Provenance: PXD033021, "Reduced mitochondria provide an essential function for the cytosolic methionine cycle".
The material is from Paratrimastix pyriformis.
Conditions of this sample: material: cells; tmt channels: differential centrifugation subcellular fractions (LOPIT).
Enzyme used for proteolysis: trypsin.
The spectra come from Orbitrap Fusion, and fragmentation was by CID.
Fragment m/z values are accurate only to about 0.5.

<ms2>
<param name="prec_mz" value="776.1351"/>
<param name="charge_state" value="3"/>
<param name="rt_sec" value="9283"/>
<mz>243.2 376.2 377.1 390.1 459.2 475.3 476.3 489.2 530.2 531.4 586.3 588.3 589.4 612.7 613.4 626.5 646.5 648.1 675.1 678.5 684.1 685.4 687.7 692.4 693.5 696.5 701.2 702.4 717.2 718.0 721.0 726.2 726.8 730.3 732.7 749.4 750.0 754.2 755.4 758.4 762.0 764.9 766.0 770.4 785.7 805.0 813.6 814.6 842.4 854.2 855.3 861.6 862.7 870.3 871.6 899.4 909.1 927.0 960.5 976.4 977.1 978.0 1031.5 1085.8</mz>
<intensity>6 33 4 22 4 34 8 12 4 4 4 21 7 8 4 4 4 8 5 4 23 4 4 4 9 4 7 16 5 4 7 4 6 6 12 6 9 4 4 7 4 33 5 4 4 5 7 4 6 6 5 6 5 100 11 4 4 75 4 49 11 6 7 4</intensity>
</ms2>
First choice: (+229.16)-LLLGEVQANGAAMQLLVK(+229.16)
P(correct): 99%
Modified residues: a TMT 6/10/11-plex tag on the N-terminus and a TMT 6/10/11-plex tag on K18
Formula: C99[13C]8H186N24[15N]2O28S
Monoisotopic mass: 2325.3860 Da
Explained intensity: 54%
Bonds covered: 7 of 17
Taxon: Paratrimastix pyriformis
Precursor neutral mass: 2325.383 Da
Assigned peaks:
376.2	y1+
377.1	y1+ isotope
475.3	y2+
476.3	y2+ isotope
588.3	y3+
589.4	y3+ isotope
626.5	b4+
648.1	b11++
684.1	b12++
755.4	b5+
870.3	b15++
927.0	b16++
960.5	y6+
976.4	b17++
1031.5	y7+